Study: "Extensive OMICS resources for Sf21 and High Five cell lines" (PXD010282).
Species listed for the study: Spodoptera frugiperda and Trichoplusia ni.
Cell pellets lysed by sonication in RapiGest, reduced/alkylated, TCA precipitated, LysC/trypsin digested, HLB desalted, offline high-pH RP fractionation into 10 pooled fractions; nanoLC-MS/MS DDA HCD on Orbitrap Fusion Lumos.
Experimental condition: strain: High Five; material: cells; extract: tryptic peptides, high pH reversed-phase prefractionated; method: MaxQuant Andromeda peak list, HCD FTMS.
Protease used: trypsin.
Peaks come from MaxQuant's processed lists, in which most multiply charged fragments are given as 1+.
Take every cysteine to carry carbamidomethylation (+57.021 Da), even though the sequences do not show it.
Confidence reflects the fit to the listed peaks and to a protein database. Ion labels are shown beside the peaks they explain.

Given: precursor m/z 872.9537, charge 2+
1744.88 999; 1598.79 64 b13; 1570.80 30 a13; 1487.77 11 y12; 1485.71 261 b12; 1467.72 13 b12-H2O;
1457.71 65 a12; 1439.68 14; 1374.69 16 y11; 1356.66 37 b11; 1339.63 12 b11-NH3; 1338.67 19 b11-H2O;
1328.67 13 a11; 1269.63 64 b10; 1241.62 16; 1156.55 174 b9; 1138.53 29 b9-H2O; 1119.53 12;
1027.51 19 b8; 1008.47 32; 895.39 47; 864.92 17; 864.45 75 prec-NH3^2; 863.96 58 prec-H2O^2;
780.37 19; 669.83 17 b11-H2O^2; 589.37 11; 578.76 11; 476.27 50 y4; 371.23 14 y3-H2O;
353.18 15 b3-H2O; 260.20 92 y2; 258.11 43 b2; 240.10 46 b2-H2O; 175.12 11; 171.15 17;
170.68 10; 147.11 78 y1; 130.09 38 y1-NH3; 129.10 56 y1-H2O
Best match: EQLLEREEEISELK
Probability: 0.99
Close rivals: none
PTMs: none | Elemental formula: C74H125N19O29 | Mass error: +2.2 ppm | Share of listed intensity explained: 54% | Bonds covered: 8 of 13 | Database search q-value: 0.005 | Order not fixed by the main ion series: E1-Q2, L4-E8